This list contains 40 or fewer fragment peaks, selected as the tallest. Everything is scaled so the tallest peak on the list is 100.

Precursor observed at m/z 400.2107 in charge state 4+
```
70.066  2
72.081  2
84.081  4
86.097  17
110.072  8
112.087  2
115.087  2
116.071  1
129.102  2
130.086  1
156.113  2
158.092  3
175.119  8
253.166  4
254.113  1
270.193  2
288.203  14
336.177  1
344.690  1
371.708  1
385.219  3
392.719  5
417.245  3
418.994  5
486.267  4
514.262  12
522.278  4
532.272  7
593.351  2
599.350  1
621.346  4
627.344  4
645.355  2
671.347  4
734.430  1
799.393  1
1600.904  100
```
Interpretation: HRVEVIAEDHAGHK
Match confidence: 0.60
Not ruled out: none close
Precursor neutral mass: 1596.814 Da
Assignments:
72.08 → Imm-V
84.08 → Imm-K-NH3
86.10 → Imm-L/I
110.07 → Imm-H
112.09 → Imm-R-NH3
129.10 → y(1)-H2O
130.09 → y(1)-NH3
522.28 → b(4)
532.27 → y(5)-NH3
593.35 → a(5)
621.35 → b(5)
734.43 → b(6)

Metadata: Origin (species): Candidatus Nitrosocaldus cavascurensis. Membranes isolated by ultracentrifugation, solubilized with DDM, separated on 3-12% blue-native PAGE; bands excised, reduced, alkylated, trypsin digested, StageTip desalted; nanoLC (UltiMate 3000) Q Exactive HF-X, HCD, label-free. Sample conditions: material: cell membrane fraction; medium: freshwater medium with 1 mM ammonium chloride and 1 mM pyruvate; setting: bioreactor batch culture at 68 °C, pH 7.0; extract: n-dodecyl-beta-D-maltoside solubilized membrane proteins, blue-native PAGE gel bands. The protease here was trypsin. Multiply charged fragments may be listed at their singly charged m/z, since the data were charge-deconvoluted.